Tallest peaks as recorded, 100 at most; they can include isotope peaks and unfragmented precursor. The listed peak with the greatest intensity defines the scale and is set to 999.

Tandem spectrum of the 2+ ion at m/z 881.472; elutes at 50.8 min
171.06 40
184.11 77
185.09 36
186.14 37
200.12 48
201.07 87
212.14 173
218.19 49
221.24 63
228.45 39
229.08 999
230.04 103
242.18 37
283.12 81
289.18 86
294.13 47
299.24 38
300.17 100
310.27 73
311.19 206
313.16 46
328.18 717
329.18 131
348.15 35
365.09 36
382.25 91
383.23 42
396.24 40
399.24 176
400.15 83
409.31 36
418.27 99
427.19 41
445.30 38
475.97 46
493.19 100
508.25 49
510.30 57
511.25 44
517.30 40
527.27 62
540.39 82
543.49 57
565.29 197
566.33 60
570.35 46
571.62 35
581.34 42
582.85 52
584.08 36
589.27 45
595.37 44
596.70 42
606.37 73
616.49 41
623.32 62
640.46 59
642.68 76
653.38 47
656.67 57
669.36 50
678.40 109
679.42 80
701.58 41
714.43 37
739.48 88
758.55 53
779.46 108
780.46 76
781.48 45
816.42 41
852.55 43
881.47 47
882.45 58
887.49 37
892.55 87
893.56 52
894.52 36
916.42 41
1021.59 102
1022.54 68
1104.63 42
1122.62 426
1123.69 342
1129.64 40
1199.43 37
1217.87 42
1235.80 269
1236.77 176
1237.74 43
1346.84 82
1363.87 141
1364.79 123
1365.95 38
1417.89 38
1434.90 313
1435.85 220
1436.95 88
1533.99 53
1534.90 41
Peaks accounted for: 218.19 [y2 +AK] | 289.18 [y3 +A] | 418.27 [y4 +E] | 565.29 [y5 +F] | 678.40 [y6 +I] | 779.46 [y7 +T] | 892.55 [y8 +L] | 1021.59 [y9 +E] | 1122.62 [y10 +T] | 1235.80 [y11 +I] | 1363.87 [y12 +Q] | 1434.90 [y13 +A] | 1533.99 [y14 +V] | 229.08 [b2 +NN] | 328.18 [b3 +V] | 399.24 [b4 +A] | 527.27 [b5 +Q] | 640.46 [b6 +I] | 200.12 [y2-H2O] | 1104.63 [y10-H2O] | 1346.84 [y12-NH3] | 212.14 [b2-NH3] | 310.27 [b3-H2O] | 311.19 [b3-NH3] | 382.25 [b4-NH3] | 510.30 [b5-NH3] | 623.32 [b6-NH3] | 852.55 [b8-H2O] | 300.17 [a3] | 201.07 [a2 or y2-NH3] | 566.33 [y5 13C] | 893.56 [y8 13C] | 1022.54 [y9 13C] | 1123.69 [y10 13C] | 1236.77 [y11 13C] | 1364.79 [y12 13C] | 1435.85 [y13 13C] | 1534.90 [y14 13C]
Sequences that fit:
#1 NNVAQITELTIFEAAK, 99%
Modified residues: none | Chemical formula: C78H128N20O26 | Theoretical neutral mass: 1760.9309 Da | Backbone bonds with an ion: 13 of 15 | Source protein: ROK family protein (Ccel_0700, B8I7S2) | Precursor neutral mass: 1760.929 Da | Order not shown by the fragments: A15-K16

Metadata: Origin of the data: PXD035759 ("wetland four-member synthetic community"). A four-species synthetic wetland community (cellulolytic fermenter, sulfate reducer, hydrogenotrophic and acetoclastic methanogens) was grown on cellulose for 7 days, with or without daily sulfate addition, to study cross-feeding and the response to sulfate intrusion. Sample conditions: organism: Ruminiclostridium cellulolyticum + Desulfovibrio vulgaris + Methanospirillum hungatei + Methanosaeta concilii; strain: H10 + Hildenborough + JF-1 + GP6; material: cells (quad-culture cell pellet); medium: modified VM medium with 10 g/L cellulose. The peptides come from proteins digested with trypsin. The fragmentation method was HCD, and the measurements were made on LTQ Orbitrap Elite. MS2 resolution: low (0.5 m/z tolerance).